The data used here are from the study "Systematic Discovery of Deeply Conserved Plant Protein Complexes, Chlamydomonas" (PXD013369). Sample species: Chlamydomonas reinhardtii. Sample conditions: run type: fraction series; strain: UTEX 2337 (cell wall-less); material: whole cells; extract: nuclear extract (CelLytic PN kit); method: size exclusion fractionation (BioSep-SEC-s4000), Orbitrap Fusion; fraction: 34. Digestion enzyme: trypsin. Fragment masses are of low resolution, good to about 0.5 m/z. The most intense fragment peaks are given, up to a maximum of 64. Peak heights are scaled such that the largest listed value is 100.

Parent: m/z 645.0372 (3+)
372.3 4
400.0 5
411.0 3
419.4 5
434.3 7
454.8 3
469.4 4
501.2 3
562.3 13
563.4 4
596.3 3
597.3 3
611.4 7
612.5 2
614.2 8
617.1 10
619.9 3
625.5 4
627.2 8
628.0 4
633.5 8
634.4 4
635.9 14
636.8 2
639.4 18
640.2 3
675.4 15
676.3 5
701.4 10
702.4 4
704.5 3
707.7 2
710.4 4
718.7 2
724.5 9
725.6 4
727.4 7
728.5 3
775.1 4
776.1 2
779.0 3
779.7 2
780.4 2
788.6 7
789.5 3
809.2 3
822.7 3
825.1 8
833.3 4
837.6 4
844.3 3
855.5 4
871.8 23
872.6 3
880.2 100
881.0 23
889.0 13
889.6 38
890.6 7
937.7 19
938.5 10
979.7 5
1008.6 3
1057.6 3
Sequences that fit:
  RQVNLLLAAPRPINSDR, probability 99%
Modified residues: none
Chemical formula: C83H145N29O24
Precursor error: -6.2 ppm
Share of listed intensity explained: 37%
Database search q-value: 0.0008
Protein: Uncharacterized protein (CHLRE_07g322800v5, A0A2K3DJ58)
Residues: 199-215
Organism: Chlamydomonas reinhardtii
Observed mass: 1932.090 Da
Order not fixed by the main ion series: V3-L5, P10-R11, P12-D16
Ions assigned:
372.3 4 n/a
400.0 5 n/a
411.0 3 n/a
419.4 5 n/a
434.3 7 n/a
454.8 3 n/a
469.4 4 n/a
501.2 3 n/a
562.3 13 n/a
563.4 4 n/a
596.3 3 n/a
597.3 3 n/a
611.4 7 b5
612.5 2 b5 M+1
614.2 8 n/a
617.1 10 b11++
619.9 3 n/a
625.5 4 n/a
627.2 8 n/a
628.0 4 n/a
633.5 8 n/a
634.4 4 n/a
635.9 14 n/a
636.8 2 n/a
639.4 18 parent-H2O+++
640.2 3 n/a
675.4 15 n/a
676.3 5 n/a
701.4 10 y6
702.4 4 y6 M+1
704.5 3 n/a
707.7 2 n/a
710.4 4 n/a
718.7 2 n/a
724.5 9 b6
725.6 4 b6 M+1
727.4 7 n/a
728.5 3 n/a
775.1 4 n/a
776.1 2 n/a
779.0 3 n/a
779.7 2 n/a
780.4 2 n/a
788.6 7 n/a
789.5 3 n/a
809.2 3 n/a
822.7 3 n/a
825.1 8 y15++
833.3 4 n/a
837.6 4 b7
844.3 3 n/a
855.5 4 n/a
871.8 23 n/a
872.6 3 n/a
880.2 100 b16++
881.0 23 n/a
889.0 13 y16++
889.6 38 n/a
890.6 7 n/a
937.7 19 n/a
938.5 10 n/a
979.7 5 b9
1008.6 3 n/a
1057.6 3 n/a